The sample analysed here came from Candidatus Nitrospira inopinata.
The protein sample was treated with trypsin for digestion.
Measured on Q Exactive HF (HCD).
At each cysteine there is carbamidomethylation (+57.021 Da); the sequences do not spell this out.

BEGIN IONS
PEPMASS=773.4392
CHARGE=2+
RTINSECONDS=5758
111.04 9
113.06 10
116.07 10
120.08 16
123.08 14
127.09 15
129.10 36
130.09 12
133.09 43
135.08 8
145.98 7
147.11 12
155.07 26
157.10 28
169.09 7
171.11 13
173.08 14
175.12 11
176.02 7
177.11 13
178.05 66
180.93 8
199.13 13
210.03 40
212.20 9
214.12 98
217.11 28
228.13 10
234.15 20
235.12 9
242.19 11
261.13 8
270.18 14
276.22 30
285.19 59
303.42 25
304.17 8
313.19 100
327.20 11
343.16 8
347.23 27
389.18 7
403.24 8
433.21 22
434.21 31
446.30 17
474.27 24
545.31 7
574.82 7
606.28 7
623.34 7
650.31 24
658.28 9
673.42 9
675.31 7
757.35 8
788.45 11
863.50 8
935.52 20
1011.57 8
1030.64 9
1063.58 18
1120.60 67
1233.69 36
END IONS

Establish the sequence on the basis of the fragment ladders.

Precursor (2+) at m/z 773.4392: neutral mass 1544.864 Da.

The y ions, taken from the C-terminus, build up from water plus a proton (19.018):
y1 147.11: +128.09 = K
y2 234.15: +87.04 = S
y3 347.23: +113.08 = L/I
y4 446.30: +99.07 = V
y6 673.42: +227.12 = a gap (could be A + R, or L/I + N, or Q + V, in either order)
y7 788.45: +115.03 = D
y8 935.52: +147.07 = F
y(n) 1063.58: +128.06 = a gap (could be Q, or A + G, in either order)
y(n) 1120.60: +57.02 = G
y(n) 1233.69: +113.09 = L/I
From the last y ion up to MH+: 312.18 = a gap, not read here

Beginning at a proton (1.007), read the b ions from the N-terminus:
b(n) 157.10: +156.09 = a gap (could be R, or G + V, in either order)
b(n) 214.12: +57.02 = G
b(n) 313.19: +99.07 = V

These singly charged ions give only part of the sequence: (156.09 Da)GVLG(128.06 Da)FD(227.12 Da)VLSK. Mass does not tell L from I, so L stands for either.

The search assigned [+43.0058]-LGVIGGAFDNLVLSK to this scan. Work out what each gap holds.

Gap 156.09 -> [+43.0058]-L (156.090)
Gap 128.06 -> GA (128.059)
Gap 227.12 -> NL (227.127)
Calculated mass 1544.856 Da; observed 1544.864 Da.

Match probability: 0.90
Peak annotations:
m/z 147.11: y1
m/z 234.15: y2
m/z 347.23: y3
m/z 446.30: y4
m/z 673.42: y6
m/z 788.45: y7
m/z 935.52: y8
m/z 1063.58: y10
m/z 1120.60: y11
m/z 1233.69: y12
m/z 157.10: b1
m/z 214.12: b2
m/z 313.19: b3
m/z 130.09: y1-NH3
m/z 129.10: a1
m/z 285.19: a3
m/z 171.11: int(IG)
m/z 228.13: int(NL)
m/z 270.18: int(GVI)
m/z 327.20: int(NLV)
m/z 343.16: int(DNL)
m/z 120.08: imm F